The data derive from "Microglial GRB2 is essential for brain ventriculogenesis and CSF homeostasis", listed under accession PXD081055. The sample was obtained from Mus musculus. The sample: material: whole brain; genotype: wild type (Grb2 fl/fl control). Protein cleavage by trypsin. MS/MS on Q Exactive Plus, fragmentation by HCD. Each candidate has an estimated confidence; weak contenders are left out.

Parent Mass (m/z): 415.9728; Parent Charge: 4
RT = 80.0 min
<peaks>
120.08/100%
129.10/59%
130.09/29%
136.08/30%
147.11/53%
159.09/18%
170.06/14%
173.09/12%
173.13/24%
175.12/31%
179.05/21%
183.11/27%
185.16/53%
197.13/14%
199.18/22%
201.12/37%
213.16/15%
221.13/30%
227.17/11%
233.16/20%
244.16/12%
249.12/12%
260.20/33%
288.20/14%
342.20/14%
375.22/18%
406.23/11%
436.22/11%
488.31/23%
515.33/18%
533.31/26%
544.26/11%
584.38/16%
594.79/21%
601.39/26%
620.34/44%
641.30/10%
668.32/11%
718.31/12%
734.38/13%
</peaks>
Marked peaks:
120.08	F immonium
129.10	y(1)-H2O
130.09	y(1)-NH3
136.08	Y immonium
147.11	y(1)
185.16	a(2)
213.16	b(2)
260.20	y(2)
436.22	y(7)(2+)
544.26	y(9)(2+)
594.79	y(10)(2+)
668.32	y(11)(2+)
734.38	y(6)
Best hit: LVLFTSEHSHYSIK, 99%
Modified residues: none
Formula: C77H117N19O22
Mass error: +0.0 ppm
Cleavages seen: 8 of 13
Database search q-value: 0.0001
Taxon: Mus musculus